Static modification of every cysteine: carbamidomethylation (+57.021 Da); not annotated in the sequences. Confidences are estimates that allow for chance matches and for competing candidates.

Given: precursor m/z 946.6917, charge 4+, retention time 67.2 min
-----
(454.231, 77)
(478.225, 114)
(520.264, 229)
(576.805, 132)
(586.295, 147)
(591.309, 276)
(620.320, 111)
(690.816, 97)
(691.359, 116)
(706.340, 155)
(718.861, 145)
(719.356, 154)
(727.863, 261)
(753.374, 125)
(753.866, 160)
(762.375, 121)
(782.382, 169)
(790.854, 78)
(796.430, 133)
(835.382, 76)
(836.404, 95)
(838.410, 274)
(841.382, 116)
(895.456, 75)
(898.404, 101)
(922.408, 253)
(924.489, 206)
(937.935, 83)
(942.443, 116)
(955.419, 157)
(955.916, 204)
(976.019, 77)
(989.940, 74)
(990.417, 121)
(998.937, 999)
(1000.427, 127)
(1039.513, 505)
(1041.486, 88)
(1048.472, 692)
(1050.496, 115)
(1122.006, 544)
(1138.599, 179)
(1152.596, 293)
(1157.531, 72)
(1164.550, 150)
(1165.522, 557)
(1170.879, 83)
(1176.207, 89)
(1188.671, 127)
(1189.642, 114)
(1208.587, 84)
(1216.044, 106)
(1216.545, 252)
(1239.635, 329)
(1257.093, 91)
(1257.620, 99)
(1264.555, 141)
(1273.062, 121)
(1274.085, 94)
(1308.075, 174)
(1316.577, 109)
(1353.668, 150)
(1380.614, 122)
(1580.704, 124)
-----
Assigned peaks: 454.231 [b9-NH3++]; 478.225 [y4]; 520.264 [b10++]; 576.805 [b11++]; 586.295 [b6]; 591.309 [y5]; 620.320 [b12++]; 690.816 [y12++]; 706.340 [y6]; 718.861 [b14-H2O++]; 719.356 [b14-NH3++]; 727.863 [b14++]; 762.375 [b15-H2O++]; 790.854 [y14++]; 796.430 [b8]; 835.382 [y7]; 836.404 [b16-NH3++]; 841.382 [y15++]; 898.404 [y16++]; 922.408 [y8]; 924.489 [b9]; 942.443 [prec-NH3++++]; 955.419 [y17++]; 955.916 [y17++ M+1]; 989.940 [y18-H2O++]; 990.417 [y18-NH3++]; 998.937 [y18++]; 1039.513 [b10]; 1048.472 [y19++]; 1050.496 [y9]; 1122.006 [y20++]; 1152.596 [b11]; 1164.550 [y10]; 1165.522 [y21++]; 1176.207 [y32+++]; 1216.044 [y22++]; 1216.545 [y22++ M+1]; 1239.635 [b12]; 1264.555 [y23-NH3++]; 1273.062 [y23++]; 1308.075 [y24-NH3++]; 1316.577 [y24++]; 1353.668 [b13]; 1380.614 [y12]; 1580.704 [y14]
Rank 1: SGIGDRPLQDLSNTSFVSNNTAESENKSEDLSSER
Probability correct: 99%
Lower-ranked matches: none
Modified residues: none
Monoisotopic mass: 3782.7467 Da
Precursor error: -2.4 ppm
Backbone bonds with an ion: 24 of 34
Protein: Shugoshin 2 (SGO2, Q562F6)
Position in protein: 1208-1242
Species: Homo sapiens
Stretches of unproven order: S1-I3, G4-R6, P7-L8, A22-E23, S24-E25, S32-R35

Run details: Species of origin: Homo sapiens. The sample: method: label-free. Protease used: trypsin. Fragment ions were generated by HCD.